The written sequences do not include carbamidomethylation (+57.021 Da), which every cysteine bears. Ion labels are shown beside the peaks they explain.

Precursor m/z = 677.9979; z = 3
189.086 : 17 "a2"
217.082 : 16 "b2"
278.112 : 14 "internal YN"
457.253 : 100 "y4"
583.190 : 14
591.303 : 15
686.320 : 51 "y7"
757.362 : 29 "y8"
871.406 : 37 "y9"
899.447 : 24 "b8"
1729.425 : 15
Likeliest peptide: SEIQEQLAVYNAGGDPNAR, probability 90%
Mods: none; Theoretical neutral mass: 2030.9657 Da; Precursor mass error: +3.0 ppm; Share of listed intensity explained: 87%; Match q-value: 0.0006; Species: Hypsibius exemplaris; Neutral mass: 2030.972 Da; Order not fixed by the main ion series: S1-E2, I3-A8, V9-Y10, G13-D15, P16-R19

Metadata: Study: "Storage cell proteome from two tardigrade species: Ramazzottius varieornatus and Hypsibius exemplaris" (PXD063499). Species listed for the study: Ramazzottius varieornatus and Hypsibius exemplaris. Sample details: material: storage cells; treatment: starved 48 h. The digestion used trypsin. For these measurements the instrument was Orbitrap Exploris 480 and fragmentation was done by HCD.